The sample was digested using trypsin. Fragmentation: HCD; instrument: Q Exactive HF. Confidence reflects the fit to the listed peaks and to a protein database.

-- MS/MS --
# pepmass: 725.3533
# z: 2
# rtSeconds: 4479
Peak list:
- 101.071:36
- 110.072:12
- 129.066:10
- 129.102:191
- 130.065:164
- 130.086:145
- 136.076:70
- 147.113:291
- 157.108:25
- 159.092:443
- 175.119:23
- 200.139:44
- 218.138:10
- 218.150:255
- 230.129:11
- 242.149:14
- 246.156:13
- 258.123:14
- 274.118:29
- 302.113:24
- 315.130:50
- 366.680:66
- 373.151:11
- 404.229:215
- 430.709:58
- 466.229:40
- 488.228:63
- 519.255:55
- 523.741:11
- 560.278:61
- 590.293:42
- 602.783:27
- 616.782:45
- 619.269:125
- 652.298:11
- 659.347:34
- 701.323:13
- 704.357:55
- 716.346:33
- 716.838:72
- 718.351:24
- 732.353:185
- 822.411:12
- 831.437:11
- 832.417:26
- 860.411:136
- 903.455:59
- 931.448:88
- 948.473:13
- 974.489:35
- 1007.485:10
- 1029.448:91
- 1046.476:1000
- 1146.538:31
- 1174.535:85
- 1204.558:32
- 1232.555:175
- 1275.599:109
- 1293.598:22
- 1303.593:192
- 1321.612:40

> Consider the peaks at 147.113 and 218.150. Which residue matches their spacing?
Here the gap is 71.037, a match for alanine (A) with its residue mass of 71.037.

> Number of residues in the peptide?
Its length is 12 residues.

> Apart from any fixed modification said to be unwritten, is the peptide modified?
No, there is none to report.

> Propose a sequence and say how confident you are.
  RMAEMIQADWAK [high]

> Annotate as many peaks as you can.
b9 (1046.48) | imm W (159.09) | y1 (147.11) | y2 (218.15) | y3 (404.23) | b11 (1303.59) | y1-H2O (129.10) | b6 (732.35) | b10 (1232.56) | y1-NH3 (130.09) | b7 (860.41) | b5 (619.27) | a11 (1275.60) | b9-NH3 (1029.45) | b8 (931.45) | parent-NH3++ (716.84) | b6++ (366.68) | b4 (488.23) | a8 (903.46) | b7++ (430.71) | a6 (704.36) | y4 (519.26) | int(QAD) (315.13) | b10++ (616.78) | y2-H2O (200.14) | y5 (590.29) | b8++ (466.23) | imm Q (101.07) | parent-H2O++ (716.35) | a10 (1204.56) | int(DW-CO) (274.12) | a7 (832.42) | int(DW) (302.11) | y6 (718.35) | y11 (1293.60) | int(IQ) (242.15) | int(WA) (258.12) | y6-NH3 (701.32) | b9++ (523.74) | y7 (831.44) | int(WA-CO) (230.13) | b11++ (652.30) | int(ADW) (373.15)

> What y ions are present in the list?
y1, y2, y3, y4, y5, y6, y7 and y11.

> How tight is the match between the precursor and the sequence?
The deviation from the calculated m/z of 725.3525 is +1.1 ppm.

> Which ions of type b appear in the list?
b4, b5, b6, b7, b8, b9, b10 and b11.